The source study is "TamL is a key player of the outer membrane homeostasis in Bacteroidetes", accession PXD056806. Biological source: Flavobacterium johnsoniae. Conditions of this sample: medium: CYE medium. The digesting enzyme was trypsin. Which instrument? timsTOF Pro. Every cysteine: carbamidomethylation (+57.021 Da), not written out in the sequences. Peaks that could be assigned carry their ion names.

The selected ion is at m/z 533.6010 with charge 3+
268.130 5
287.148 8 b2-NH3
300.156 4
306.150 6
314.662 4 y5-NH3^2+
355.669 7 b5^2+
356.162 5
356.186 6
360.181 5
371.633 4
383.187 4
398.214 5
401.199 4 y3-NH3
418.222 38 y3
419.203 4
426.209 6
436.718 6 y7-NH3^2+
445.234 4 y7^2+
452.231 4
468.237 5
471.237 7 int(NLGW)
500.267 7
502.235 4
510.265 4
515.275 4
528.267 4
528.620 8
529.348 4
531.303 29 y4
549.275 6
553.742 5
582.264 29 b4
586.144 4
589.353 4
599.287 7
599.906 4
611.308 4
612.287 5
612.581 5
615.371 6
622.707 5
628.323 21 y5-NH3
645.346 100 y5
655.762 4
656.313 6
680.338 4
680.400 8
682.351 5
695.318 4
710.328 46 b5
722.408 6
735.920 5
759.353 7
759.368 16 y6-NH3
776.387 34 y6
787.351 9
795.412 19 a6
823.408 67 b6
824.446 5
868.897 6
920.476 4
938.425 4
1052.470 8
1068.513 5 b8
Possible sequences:
  FRYDQLMNLGWR - confident
Chemical formula: C73H107N21O18S
Theoretical neutral mass: 1597.7824 Da
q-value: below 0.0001
Taxon: Flavobacterium johnsoniae
Residues whose order the peaks leave open: F1-D4, G10-R12